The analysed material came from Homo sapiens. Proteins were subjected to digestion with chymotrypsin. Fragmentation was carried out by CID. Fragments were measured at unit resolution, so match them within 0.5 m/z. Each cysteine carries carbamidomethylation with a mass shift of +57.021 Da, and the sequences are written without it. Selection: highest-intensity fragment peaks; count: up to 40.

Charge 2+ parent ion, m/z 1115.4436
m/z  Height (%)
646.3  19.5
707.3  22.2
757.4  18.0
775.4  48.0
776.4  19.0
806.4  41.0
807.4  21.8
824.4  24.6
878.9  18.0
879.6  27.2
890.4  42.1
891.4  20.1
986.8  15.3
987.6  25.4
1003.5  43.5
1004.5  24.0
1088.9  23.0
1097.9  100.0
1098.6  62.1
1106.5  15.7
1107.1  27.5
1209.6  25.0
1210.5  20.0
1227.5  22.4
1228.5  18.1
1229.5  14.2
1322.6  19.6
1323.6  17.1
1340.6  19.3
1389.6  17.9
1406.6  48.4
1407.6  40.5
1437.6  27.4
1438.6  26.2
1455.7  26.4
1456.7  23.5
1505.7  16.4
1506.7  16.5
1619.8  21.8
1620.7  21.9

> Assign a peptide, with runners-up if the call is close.
EQSEHNVCQDIDECTAGTH [confident]

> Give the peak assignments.
646.3: y6
707.3: b6-H2O
757.4: y7-H2O
775.4: y7
776.4: y7 M+1
806.4: b7-H2O
824.4: b7
878.9: y15++
890.4: y8
891.4: y8 M+1
1003.5: y9
1004.5: y9 M+1
1106.5: p-H2O++
1209.6: b10-H2O
1227.5: b10
1322.6: b11-H2O
1340.6: b11
1389.6: y12-NH3
1406.6: y12
1407.6: y12 M+1
1437.6: b12-H2O
1455.7: b12
1456.7: b12 M+1
1505.7: y13
1506.7: y13 M+1
1619.8: y14
1620.7: y14 M+1

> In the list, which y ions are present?
y6, y7, y8, y9, y12, y13, y14 and y15.

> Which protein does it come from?
EGF-containing fibulin-like extracellular matrix protein 1 (EFEMP1, Q12805), residues 164 to 182.

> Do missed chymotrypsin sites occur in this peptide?
The peptide contains none.